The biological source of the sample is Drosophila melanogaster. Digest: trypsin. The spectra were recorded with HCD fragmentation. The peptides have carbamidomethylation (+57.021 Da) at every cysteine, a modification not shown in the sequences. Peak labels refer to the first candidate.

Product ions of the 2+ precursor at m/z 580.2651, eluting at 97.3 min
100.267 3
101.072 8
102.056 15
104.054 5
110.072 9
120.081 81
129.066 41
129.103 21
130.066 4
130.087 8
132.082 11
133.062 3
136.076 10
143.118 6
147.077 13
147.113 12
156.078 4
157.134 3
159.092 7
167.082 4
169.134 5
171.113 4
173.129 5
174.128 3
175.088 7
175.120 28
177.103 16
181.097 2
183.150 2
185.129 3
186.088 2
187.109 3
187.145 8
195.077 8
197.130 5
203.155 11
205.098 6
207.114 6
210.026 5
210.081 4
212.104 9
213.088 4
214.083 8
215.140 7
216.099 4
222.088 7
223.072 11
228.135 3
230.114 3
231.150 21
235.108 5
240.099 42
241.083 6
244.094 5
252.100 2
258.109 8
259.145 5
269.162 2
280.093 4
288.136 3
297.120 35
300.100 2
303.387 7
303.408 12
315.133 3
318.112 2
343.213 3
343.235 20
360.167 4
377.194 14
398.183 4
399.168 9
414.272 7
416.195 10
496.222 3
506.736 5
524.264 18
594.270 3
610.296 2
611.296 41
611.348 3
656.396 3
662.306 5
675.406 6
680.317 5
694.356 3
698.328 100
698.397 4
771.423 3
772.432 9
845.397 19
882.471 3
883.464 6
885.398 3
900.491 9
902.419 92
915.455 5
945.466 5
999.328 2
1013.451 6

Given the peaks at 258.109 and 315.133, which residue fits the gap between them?
Gap 57.024: glycine (G), residue mass 57.021.

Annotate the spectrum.
101.072 = imm Q, 102.056 = a1, 120.081 = imm F, 159.092 = imm W, 175.120 = y1, 177.103 = int. GF-CO, 186.088 = int. QG, 205.098 = int. GF, 207.114 = int. FS-CO, 230.114 = a2, 235.108 = int. FS, 240.099 = b2-H2O, 241.083 = b2-NH3, 258.109 = b2, 297.120 = b3-H2O, 315.133 = b3, 360.167 = y2-NH3, 377.194 = y2, 506.736 = y8-H2O++, 524.264 = y3, 594.270 = y4-NH3, 611.296 = y4, 680.317 = y5-H2O, 698.328 = y5, 845.397 = y6, 885.398 = y7-NH3, 902.419 = y7, 1013.451 = y8-NH3

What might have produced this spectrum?
EQGFSSFW(ox)R
Confidence: 0.90

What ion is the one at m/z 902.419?
m/z 902.419 is labelled y7, which refers to the last 7 residues (GFSSFWR), charge 1+.